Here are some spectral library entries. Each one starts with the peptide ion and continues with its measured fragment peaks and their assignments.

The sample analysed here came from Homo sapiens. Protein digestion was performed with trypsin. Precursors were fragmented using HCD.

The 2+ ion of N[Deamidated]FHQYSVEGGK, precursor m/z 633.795
101.072 7 Q immonium
102.056 8 E immonium
110.072 100 H immonium
120.082 23 F immonium
129.067 3
129.103 45 y1-H2O
130.087 18 y1-NH3
136.077 12 Y immonium
147.114 36 y1
155.093 3
156.078 5
159.077 8 internal EG-CO
159.093 3
166.087 13
175.120 22
186.125 4 y2-H2O
187.072 3 internal EG
187.109 7 y2-NH3
187.146 3
201.125 3
204.136 17 y2
218.151 4
235.109 13 a2
247.112 12
249.101 3
257.141 3 internal FH-CO
261.158 47 y3
266.127 16 internal HQ
275.174 3
285.137 19 internal FH
302.716 3
302.733 3
360.197 4
372.168 14 a3
372.191 4 y4-H2O
390.201 20 y4
400.164 24 b3
413.195 4 internal FHQ
417.191 4
485.229 11
493.740 4 y9-H2O(2+)
502.747 89 y9(2+)
528.224 19 b4
544.870 3
562.881 4
576.285 24 y10(2+)
616.286 12
616.778 4
624.789 5 parent-H2O(2+)
625.285 12 parent-NH3(2+)
691.288 10 b5
739.367 48 y7
744.341 4
760.310 4 b6-H2O
778.324 3 b6
809.386 3
849.414 9 y8-H2O
850.404 19 y8-NH3
867.427 38 y8
877.391 4 b7
908.460 4
1004.482 5 y9
1006.429 4 b8
1021.537 10
Certainty: 99%